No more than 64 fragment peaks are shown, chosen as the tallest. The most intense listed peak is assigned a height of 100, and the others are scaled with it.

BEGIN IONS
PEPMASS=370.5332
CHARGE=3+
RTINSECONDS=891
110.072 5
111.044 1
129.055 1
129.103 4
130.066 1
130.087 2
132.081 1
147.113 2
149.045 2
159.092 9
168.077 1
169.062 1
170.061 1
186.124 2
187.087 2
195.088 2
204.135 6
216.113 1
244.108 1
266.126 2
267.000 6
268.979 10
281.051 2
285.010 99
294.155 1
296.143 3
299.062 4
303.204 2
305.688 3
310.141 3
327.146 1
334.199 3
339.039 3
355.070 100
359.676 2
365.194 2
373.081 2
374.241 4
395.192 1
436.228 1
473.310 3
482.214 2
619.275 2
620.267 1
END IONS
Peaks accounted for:
- 147.113: y1 +K
- 204.135: y2 +G
- 303.204: y3 +V
- 374.241: y4 +A
- 473.310: y5 +V
- 305.688: y6++ +H
- 334.199: y7++ +G
- 129.103: y1-H2O
- 130.087: y1-NH3
- 186.124: y2-H2O
- 168.077: b2-H2O
- 169.062: b2-NH3
- 482.214: b5-H2O
- 619.275: b6-H2O
- 310.141: b6-H2O++
- 359.676: b7-H2O++
- 395.192: b8-H2O++
- 110.072: imm(H)
- 159.092: imm(W)
Best match: QGWAGHVAVGK
Match probability: 0.99
PTMs: none
Molecular formula: C50H76N16O13
Calculated mass: 1108.5778 Da
Precursor error: -0.0 ppm
Share of listed intensity explained: 19%
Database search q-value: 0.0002
Species: Vibrio cholerae
Neutral mass: 1108.578 Da
Residues the ladder does not order: Q1-A4

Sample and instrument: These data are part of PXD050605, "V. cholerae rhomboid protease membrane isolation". Material from Vibrio cholerae O1 biovar El Tor str. N16961 was analysed. Digestion enzyme: trypsin. The peptides were measured on Orbitrap Fusion Lumos.